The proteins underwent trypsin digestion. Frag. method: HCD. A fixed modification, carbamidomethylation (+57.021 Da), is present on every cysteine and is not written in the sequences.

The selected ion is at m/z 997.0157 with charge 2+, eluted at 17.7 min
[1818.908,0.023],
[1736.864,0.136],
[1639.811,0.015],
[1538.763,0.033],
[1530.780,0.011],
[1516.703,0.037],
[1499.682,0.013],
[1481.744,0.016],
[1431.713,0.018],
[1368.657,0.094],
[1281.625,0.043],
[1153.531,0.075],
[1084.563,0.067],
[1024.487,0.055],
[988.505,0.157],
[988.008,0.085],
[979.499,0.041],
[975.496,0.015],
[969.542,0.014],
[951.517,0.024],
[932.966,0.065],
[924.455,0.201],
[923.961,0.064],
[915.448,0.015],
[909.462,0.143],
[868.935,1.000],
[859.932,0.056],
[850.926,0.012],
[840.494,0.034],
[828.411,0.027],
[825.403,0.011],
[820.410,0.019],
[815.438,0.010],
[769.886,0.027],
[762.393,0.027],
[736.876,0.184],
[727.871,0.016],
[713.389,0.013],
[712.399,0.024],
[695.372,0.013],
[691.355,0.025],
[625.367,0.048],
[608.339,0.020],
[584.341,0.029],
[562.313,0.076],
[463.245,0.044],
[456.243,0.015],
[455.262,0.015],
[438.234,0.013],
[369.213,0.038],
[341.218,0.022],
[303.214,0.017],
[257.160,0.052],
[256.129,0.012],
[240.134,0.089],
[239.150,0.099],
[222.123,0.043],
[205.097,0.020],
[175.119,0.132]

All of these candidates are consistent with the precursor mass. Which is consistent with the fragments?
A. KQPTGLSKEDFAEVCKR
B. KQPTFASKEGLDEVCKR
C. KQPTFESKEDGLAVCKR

A

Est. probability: 0.99
Interpreted peaks: 868.94 is y15^2+ | 924.46 is y16-NH3^2+ | 988.51 is precursor-NH3^2+ | 909.46 is y7 | 1736.86 is y15 | 175.12 is y1 | 239.15 is b2-H2O | 1368.66 is y11 | 240.13 is b2-NH3 | 988.01 is precursor-H2O^2+ | 562.31 is y4 | 1153.53 is y9 | 1084.56 is b10 | 932.97 is y16^2+ | 923.96 is y16-H2O^2+ | 859.93 is y15-H2O^2+ | 1024.49 is y8 | 257.16 is b2 | 625.37 is b6 | 463.25 is y3 | 1281.63 is y10 | 369.21 is PTGL internal | 840.49 is b8 | 1538.76 is y13 | 584.34 is PTGLSK internal | 762.39 is y6 | 769.89 is y13^2+ | 691.36 is y5 | 951.52 is b9-H2O | 712.40 is b7 | 1818.91 is b16 | 608.34 is b6-NH3 | 820.41 is y14^2+ | 1431.71 is b13 | 303.21 is y2 | 1481.74 is y12 | 456.24 is PTGLS internal | 455.26 is b4 | 1639.81 is y14 | 969.54 is b9 | 438.23 is b4-NH3 | 695.37 is b7-NH3 | 256.13 is PTG internal | 1530.78 is b14